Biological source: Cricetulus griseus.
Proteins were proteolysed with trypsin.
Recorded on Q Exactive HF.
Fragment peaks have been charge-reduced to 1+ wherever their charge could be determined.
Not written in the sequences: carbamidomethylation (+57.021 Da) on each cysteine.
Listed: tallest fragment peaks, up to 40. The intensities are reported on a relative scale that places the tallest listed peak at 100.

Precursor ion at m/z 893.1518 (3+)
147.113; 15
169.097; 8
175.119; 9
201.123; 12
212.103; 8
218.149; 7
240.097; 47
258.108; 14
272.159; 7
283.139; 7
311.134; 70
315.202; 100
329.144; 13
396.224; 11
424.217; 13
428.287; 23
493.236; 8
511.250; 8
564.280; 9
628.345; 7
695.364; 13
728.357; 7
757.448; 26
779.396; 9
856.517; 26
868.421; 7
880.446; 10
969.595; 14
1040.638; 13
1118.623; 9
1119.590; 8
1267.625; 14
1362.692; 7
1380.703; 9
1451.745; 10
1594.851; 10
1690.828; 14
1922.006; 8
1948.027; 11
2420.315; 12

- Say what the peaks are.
  - y1, 147.113
- y2, 218.149
- y3, 315.202
- y4, 428.287
- y7, 757.448
- y8, 856.517
- y9, 969.595
- y10, 1040.638
- y21++, 1118.623
- y23, 2420.315
- b2, 258.108
- b3, 329.144
- y2-NH3, 201.123
- y18-NH3, 1948.027
- b2-H2O, 240.097
- b3-H2O, 311.134
- b4-H2O, 424.217
- b5-H2O, 511.250
- b7-H2O, 695.364
- b16-H2O, 1690.828
- internal PA, 169.097
- internal ALS, 272.159

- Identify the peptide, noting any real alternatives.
  EQALSALQLEHTSTQALVSELLPAK
Estimated confidence: almost certain, 99%
Alternative assignments: -

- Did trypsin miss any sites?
  None.

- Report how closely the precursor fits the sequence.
  From the calculated m/z, 893.1517, an error of +0.1 ppm follows.

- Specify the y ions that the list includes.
  y1, y2, y3, y4, y7, y8, y9, y10, y21 and y23.